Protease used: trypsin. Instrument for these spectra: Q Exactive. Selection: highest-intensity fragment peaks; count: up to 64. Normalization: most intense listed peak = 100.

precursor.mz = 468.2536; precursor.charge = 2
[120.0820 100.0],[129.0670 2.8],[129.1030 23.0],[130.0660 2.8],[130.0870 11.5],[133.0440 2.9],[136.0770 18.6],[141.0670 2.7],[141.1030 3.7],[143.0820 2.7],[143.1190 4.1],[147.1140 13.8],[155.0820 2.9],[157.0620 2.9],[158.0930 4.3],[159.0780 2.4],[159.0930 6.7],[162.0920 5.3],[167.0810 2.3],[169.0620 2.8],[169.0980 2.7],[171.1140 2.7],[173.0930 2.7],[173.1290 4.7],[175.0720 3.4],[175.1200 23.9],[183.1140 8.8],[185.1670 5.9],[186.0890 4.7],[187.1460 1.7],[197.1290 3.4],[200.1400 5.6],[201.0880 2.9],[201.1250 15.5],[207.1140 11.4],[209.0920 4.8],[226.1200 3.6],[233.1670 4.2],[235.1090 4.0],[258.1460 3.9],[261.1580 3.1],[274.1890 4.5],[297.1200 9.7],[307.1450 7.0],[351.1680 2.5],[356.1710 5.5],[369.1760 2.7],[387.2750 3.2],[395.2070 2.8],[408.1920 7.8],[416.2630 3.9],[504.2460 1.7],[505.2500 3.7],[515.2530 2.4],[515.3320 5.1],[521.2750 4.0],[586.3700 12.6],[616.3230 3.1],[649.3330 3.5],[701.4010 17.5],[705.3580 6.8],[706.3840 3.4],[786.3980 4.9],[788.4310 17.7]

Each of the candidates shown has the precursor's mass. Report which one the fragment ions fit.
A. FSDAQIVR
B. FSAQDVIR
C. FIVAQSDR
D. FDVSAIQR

Choice A (FSDAQIVR).

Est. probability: 99%
Peaks accounted for: 120.0820 = immonium F; 158.0930 = y1-NH3; 175.1200 = y1; 207.1140 = a2; 235.1090 = b2; 274.1890 = y2; 387.2750 = y3; 515.3320 = y4; 586.3700 = y5; 701.4010 = y6; 788.4310 = y7